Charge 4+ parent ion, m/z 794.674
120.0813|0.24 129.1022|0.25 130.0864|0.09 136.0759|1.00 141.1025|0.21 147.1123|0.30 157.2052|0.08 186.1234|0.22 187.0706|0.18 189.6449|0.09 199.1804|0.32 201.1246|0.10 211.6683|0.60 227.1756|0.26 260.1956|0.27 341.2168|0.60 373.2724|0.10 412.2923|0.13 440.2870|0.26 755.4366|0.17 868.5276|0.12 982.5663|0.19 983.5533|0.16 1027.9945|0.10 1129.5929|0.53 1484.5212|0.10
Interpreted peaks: 120.0813 (imm F) | 129.1022 (y1-18) | 130.0864 (y1-17) | 136.0759 (imm Y) | 147.1123 (y1) | 187.0706 (internal-AD) | 199.1804 (a2) | 201.1246 (internal-SL) | 227.1756 (b2) | 260.1956 (y2) | 341.2168 (b3) | 412.2923 (a4) | 440.2870 (b4) | 755.4366 (b7) | 868.5276 (b8) | 1129.5929 (y10)
What it could be: {"ILNVPFAIADATSLTEAGYVGEDVENILLK": "highly likely"}
Monoisotopic mass: 3174.6700 Da | Intensity explained: 72% | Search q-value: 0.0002 | From protein: ATP-dependent Clp protease ATP-binding subunit ClpX (clpX, P50866) | Protein positions: 132-161 | Protein's organism: Bacillus subtilis | Order not fixed by the main ion series: P5-A7, A9-V20, G21-L28

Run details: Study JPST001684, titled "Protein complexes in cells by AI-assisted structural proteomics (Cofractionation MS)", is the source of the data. Taxon: Bacillus subtilis subsp. subtilis str. 168. Experimental condition: strain: 168. Cleaved with trypsin. The mass spectrometer was Q Exactive.